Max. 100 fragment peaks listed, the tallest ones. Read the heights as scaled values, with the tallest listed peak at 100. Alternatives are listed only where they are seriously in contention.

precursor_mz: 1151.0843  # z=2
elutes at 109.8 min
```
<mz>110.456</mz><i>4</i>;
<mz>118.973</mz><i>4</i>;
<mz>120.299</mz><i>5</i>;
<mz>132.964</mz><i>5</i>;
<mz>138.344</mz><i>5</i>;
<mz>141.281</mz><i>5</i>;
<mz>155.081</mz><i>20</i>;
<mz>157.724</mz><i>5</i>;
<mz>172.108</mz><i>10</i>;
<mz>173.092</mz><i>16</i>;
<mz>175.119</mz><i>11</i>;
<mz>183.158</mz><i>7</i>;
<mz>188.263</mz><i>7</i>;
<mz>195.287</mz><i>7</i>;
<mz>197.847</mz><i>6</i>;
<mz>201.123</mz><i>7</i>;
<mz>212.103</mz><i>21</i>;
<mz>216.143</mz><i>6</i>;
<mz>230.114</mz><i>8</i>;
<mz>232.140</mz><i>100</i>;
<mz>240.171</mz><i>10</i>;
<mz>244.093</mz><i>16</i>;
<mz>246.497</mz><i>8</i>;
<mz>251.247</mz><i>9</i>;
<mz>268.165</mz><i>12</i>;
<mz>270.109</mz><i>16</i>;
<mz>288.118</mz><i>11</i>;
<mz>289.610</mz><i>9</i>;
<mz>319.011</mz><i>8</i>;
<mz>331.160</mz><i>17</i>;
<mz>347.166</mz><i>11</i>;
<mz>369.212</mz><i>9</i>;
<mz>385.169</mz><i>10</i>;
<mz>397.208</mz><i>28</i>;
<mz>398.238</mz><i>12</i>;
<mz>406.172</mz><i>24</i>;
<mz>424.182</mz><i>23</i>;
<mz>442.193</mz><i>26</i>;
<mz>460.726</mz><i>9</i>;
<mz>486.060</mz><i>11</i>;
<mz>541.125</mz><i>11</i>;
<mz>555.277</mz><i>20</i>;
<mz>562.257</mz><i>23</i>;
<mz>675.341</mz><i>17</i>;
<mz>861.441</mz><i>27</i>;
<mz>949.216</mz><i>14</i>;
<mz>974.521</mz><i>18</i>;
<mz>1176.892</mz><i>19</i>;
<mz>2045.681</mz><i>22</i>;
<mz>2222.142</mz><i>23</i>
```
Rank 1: [Acetyl]-STGPGLESLVDQTISVITNDGR
Est. probability: 0.99
Modified residues: acetylation on the N-terminus
Calculated mass: 2300.1496 Da
Precursor error: +1.9 ppm
Cleavages seen: 11 of 21
Source protein: U6 snRNA-associated Sm-like protein LSm8 (LSM8, A0A9D4VPJ8)
Position in protein: 2-23
Peak labels: 175.12 (y1); 232.14 (y2); 347.17 (y3); 562.26 (y5); 675.34 (y6); 861.44 (y8); 974.52 (y9); 288.12 (b3); 385.17 (b4); 442.19 (b5); 555.28 (b6); 270.11 (b3-H2O); 424.18 (b5-H2O); 155.08 (internal GP); 201.12 (internal SL); 212.10 (internal GPG); 230.11 (internal QT); 244.09 (internal DQ); 268.17 (internal PGL); 397.21 (internal PGLE)

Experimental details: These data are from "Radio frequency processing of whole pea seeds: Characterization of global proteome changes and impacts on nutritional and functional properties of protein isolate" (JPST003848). The biological source of the sample is Lathyrus oleraceus subsp. oleraceus. Sample conditions: material: seed protein isolate. Digestion: trypsin. Run on Q Exactive.